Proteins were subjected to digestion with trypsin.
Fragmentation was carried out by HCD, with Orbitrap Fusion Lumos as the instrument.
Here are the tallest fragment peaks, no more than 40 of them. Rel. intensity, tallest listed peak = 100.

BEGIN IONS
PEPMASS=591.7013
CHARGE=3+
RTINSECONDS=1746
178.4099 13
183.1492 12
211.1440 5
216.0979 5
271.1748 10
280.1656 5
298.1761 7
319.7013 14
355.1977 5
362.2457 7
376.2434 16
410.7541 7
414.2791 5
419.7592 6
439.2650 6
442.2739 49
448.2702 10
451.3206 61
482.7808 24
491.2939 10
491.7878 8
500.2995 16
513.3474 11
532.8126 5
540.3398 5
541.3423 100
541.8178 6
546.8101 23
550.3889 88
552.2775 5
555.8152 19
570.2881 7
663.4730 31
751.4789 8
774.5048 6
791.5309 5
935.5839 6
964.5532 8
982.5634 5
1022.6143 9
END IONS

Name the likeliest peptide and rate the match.
[TMTpro]-HVPLSGSQIVK[TMTpro] - 99%

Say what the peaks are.
183.1492: int(PL-CO)
211.1440: int(PL)
216.0979: int(SQ)
271.1748: b2++
280.1656: int(PLS-H2O)
298.1761: int(PLS)
319.7013: b3++
355.1977: int(PLSG)
376.2434: b4++
410.7541: b5-H2O++
414.2791: a1
419.7592: b5++
439.2650: b6-H2O++
442.2739: b1
448.2702: b6++
451.3206: y1
482.7808: b7-H2O++
491.7878: b7++
513.3474: a2
541.3423: b2
546.8101: b8-H2O++
550.3889: y2
555.8152: b8++
570.2881: int(PLSGSQ)
663.4730: y3
751.4789: b4
774.5048: y4-NH3
791.5309: y4
935.5839: y6
964.5532: b7-H2O
982.5634: b7
1022.6143: y7

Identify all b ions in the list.
b1, b2, b3, b4, b5, b6, b7 and b8.

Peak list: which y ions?
y1, y2, y3, y4, y6 and y7.